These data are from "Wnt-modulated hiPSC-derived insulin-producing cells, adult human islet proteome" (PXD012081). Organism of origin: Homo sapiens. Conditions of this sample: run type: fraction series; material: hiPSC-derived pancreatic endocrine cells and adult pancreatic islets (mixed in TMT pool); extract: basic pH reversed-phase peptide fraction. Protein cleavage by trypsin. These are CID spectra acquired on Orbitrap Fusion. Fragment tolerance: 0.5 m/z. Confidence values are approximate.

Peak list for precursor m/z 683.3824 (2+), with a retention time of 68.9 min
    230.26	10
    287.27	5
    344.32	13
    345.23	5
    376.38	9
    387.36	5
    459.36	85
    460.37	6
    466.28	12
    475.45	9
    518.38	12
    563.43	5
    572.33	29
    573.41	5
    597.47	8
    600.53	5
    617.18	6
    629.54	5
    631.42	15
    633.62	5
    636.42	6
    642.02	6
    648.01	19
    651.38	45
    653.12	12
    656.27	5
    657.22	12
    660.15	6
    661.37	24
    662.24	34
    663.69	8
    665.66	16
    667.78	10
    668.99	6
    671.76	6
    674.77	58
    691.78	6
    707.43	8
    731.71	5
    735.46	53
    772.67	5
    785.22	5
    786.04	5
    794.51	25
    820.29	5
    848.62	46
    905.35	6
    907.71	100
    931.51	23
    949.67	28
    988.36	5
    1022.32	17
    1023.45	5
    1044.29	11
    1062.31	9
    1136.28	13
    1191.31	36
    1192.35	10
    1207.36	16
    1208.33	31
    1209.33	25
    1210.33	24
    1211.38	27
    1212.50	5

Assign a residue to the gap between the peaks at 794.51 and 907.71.
The observed gap, 113.20, agrees with the residue mass of leucine or isoleucine (L/I), 113.08.

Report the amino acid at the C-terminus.
Arginine, i.e. R.

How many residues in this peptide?
It contains 9 residues.

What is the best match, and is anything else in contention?
[TMT6plex]-NDLYITIER
Assignment confidence: very strong, 99%

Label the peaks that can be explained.
907.71 = y7+, 459.36 = b2+, 674.77 = parent-H2O++, 735.46 = b4+, 848.62 = b5+, 572.33 = b3+, 949.67 = b6+, 794.51 = y6+, 931.51 = b6-H2O+, 631.42 = y5+, 344.32 = b1+, 518.38 = y4+, 707.43 = a4+, 460.37 = b2+ isotope, 287.27 = y2-NH3+, 573.41 = b3+ isotope